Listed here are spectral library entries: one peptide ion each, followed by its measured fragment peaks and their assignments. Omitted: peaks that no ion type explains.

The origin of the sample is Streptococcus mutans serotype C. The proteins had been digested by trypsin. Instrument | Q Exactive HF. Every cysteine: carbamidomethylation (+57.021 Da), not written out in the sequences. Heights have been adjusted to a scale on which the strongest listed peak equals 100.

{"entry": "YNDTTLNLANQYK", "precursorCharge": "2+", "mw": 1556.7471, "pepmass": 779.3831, "peaks": [[129.102, 13.4, "y(1)-H2O"], [130.087, 8.6, "y(1)-NH3"], [136.076, 100.0, "immonium Y"], [147.113, 10.9, "y(1)"], [278.113, 15.0, "b(2)"], [393.140, 13.0, "b(3)"], [552.276, 27.4, "y(4)"], [623.308, 26.5, "y(5)"], [850.438, 37.7, "y(7)"], [963.524, 15.2, "y(8)"], [1064.575, 30.6, "y(9)"], [1280.632, 15.6, "y(11)"]]}
P(correct): 99%

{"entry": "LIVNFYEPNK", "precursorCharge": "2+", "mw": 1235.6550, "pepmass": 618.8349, "peaks": [[86.097, 100.0, "immonium L/I"], [102.055, 7.2, "immonium E"], [120.081, 42.8, "immonium F"], [129.102, 26.9, "y(1)-H2O"], [130.086, 6.5, "y(1)-NH3"], [136.076, 22.1, "immonium Y"], [147.113, 8.8, "y(1)"], [199.180, 62.3, "a(2)"], [212.103, 9.2, "int(PN)"], [214.118, 7.8, "int(VN)"], [227.175, 28.8, "b(2)"], [261.158, 4.4, "y(2)"], [262.119, 2.5, "int(NF)"], [341.182, 6.3, "y(3)-NH3"], [358.207, 46.9, "y(3)"], [425.179, 3.0, "int(NFY)"], [469.239, 9.3, "y(4)-H2O"], [487.247, 7.0, "y(4)"], [650.312, 7.7, "y(5)"], [797.384, 11.2, "y(6)"], [894.397, 2.4, "y(7)-NH3"], [911.422, 17.0, "y(7)"], [1010.490, 22.7, "y(8)"]]}
P(correct): 99%

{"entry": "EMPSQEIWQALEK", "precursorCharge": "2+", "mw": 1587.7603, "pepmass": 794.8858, "peaks": [[129.102, 54.1, "y(1)-H2O"], [130.086, 22.8, "y(1)-NH3"], [147.113, 37.1, "y(1)"], [157.097, 28.0, "int(PS-CO)"], [159.091, 11.2, "immonium W"], [167.081, 34.4, "int(PS-H2O)"], [185.092, 79.7, "int(PS)"], [216.097, 12.7, "int(SQ)"], [233.095, 57.6, "a(2)"], [258.108, 11.8, "int(QE)"], [258.144, 21.0, "y(2)-H2O"], [261.090, 9.1, "b(2)"], [276.154, 24.8, "y(2)"], [295.139, 34.7, "int(PSQ-H2O)"], [313.150, 35.0, "int(PSQ)"], [315.144, 12.0, "int(WQ)"], [345.140, 10.5, "int(SQE)"], [386.180, 12.6, "int(WQA)"], [389.237, 23.9, "y(3)"], [442.191, 66.4, "int(PSQE)"], [460.275, 47.8, "y(4)"], [499.262, 9.2, "int(IWQA)"], [563.796, 10.6, "y(9)-H2O++"], [571.308, 14.7, "y(5)-NH3"], [588.333, 33.8, "y(5)"], [656.327, 10.0, "y(11)-NH3++"], [664.844, 36.8, "y(11)++"], [774.412, 100.0, "y(6)"], [887.497, 55.3, "y(7)"], [1016.537, 59.8, "y(8)"], [1127.576, 16.8, "y(9)-NH3"], [1144.602, 28.0, "y(9)"], [1231.624, 61.1, "y(10)"], [1328.680, 46.6, "y(11)"]]}
P(correct): 99%

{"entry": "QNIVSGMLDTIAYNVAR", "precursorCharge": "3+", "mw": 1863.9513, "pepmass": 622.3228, "peaks": [[136.075, 15.9, "immonium Y"], [175.118, 23.0, "y(1)"], [226.081, 4.9, "b(2)-NH3"], [243.109, 6.7, "b(2)"], [276.102, 4.7, "int(SGM)"], [338.182, 5.9, "b(3)-H2O"], [339.167, 8.3, "b(3)-NH3"], [345.225, 4.9, "y(3)"], [356.192, 6.4, "b(3)"], [438.237, 5.1, "b(4)-NH3"], [459.267, 16.2, "y(4)"], [693.366, 100.0, "y(6)"], [712.339, 6.1, "b(7)-H2O"], [730.353, 16.4, "b(7)"], [806.449, 23.8, "y(7)"], [1022.527, 8.1, "y(9)"]]}
P(correct): 99%